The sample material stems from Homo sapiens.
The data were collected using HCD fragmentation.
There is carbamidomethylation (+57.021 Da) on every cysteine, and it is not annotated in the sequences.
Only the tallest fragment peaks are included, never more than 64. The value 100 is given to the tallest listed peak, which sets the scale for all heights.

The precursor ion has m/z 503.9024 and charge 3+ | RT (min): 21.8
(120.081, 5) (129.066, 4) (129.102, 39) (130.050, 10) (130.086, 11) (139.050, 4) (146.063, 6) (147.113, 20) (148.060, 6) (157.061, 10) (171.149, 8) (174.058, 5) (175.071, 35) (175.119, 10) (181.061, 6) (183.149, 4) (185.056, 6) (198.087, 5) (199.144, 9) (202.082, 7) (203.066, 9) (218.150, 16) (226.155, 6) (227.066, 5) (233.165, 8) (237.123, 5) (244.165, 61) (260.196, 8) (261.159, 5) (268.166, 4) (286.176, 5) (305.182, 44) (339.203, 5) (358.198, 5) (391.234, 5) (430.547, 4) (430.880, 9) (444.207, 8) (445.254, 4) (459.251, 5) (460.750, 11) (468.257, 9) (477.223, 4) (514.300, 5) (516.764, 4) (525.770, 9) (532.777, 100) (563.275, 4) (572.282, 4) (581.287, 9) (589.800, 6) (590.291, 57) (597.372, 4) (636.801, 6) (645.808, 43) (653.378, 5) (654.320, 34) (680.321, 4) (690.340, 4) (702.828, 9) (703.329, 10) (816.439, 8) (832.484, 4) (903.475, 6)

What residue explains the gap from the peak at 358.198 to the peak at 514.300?
The interval measures 156.102 and matches arginine (R), residue mass 156.101.

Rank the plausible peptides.
DSQDGSSYRRPLE 99%

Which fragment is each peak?
148.060 (y1), 358.198 (y3), 514.300 (y4), 460.750 (y7++), 532.777 (y9++), 590.291 (y10++), 654.320 (y11++), 203.066 (b2), 130.050 (y1-H2O), 653.378 (y5-NH3), 816.439 (y6-NH3), 903.475 (y7-NH3), 581.287 (y10-H2O++), 645.808 (y11-NH3++), 185.056 (b2-H2O), 175.071 (a2)

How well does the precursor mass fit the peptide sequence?
Computed m/z 503.9025, giving -0.1 ppm error.